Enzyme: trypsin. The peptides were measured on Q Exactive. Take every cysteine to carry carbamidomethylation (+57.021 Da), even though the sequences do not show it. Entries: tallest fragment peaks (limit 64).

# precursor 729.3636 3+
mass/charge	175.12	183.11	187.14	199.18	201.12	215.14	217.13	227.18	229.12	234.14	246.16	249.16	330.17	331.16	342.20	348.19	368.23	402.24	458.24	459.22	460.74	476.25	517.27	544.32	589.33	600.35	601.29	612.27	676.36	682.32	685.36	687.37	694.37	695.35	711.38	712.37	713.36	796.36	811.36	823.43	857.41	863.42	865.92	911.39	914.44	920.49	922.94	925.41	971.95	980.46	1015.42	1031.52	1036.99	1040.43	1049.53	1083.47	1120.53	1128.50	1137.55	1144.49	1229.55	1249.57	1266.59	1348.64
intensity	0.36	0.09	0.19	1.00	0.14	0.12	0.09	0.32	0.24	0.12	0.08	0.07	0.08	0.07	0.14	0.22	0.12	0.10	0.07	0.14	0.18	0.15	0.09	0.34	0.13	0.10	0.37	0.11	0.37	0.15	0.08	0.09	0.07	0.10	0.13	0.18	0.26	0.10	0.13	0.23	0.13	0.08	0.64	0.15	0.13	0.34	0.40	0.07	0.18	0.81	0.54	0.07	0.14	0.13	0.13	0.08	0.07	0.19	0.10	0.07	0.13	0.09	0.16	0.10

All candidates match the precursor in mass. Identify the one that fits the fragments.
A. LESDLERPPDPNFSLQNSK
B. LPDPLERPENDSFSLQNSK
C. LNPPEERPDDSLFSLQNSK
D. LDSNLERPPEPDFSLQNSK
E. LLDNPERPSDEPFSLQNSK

Selected: E, LLDNPERPSDEPFSLQNSK. Matched b and y ions: 9 for A, 8 for B, 8 for C, 9 for D and 18 for E.

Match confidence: very strong
Interpreted peaks:
234.14,y(2)
348.19,y(3)
476.25,y(4)
589.33,y(5)
676.36,y(6)
823.43,y(7)
920.49,y(8)
460.74,y(8)^2+
1049.53,y(9)
1348.64,y(12)
865.92,y(15)^2+
922.94,y(16)^2+
980.46,y(17)^2+
1036.99,y(18)^2+
227.18,b(2)
342.20,b(3)
1137.55,b(10)
1266.59,b(11)
331.16,y(3)-17
458.24,y(4)-18
459.22,y(4)-17
1031.52,y(9)-18
857.41,y(15)-17^2+
971.95,y(17)-17^2+
1120.53,b(10)-17
1249.57,b(11)-17
199.18,a(2)
183.11,int. SL-18
201.12,int. SL
229.12,int. LD
682.32,int. PERPSD